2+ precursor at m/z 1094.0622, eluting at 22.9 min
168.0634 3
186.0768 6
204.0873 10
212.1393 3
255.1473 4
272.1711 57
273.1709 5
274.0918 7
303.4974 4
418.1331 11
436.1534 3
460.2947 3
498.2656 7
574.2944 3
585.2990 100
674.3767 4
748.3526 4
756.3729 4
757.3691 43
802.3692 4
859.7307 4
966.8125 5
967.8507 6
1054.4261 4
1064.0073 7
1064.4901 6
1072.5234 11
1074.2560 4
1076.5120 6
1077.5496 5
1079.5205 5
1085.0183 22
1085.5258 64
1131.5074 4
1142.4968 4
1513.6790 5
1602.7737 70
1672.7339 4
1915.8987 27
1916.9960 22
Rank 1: FLKAVDTNRASVGQDSPEPR (high, 90%)
Mods: none; Elemental formula: C93H151N29O32; Precursor error: +0.8 ppm; Bonds covered: 5 of 19; Order not fixed by the main ion series: F1-A4, V5-D6, T7-D15, P17-E18, P19-R20
Fragment matches: 272.1711 (y2); 498.2656 (y4); 585.2990 (y5); 1513.6790 (y14); 757.3691 (y14(2+)); 460.2947 (b4); 674.3767 (b6); 1602.7737 (b15); 1915.8987 (b18); 255.1473 (y2-NH3); 748.3526 (y14-H2O(2+)); 1085.0183 (precursor-H2O(2+)); 1085.5258 (precursor-NH3(2+)); 273.1709 (y2 M+1)

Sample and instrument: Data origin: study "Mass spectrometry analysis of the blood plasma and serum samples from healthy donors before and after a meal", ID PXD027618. Species: Homo sapiens. Measurement was carried out with no protease digestion. The instrument in this experiment was Q Exactive HF.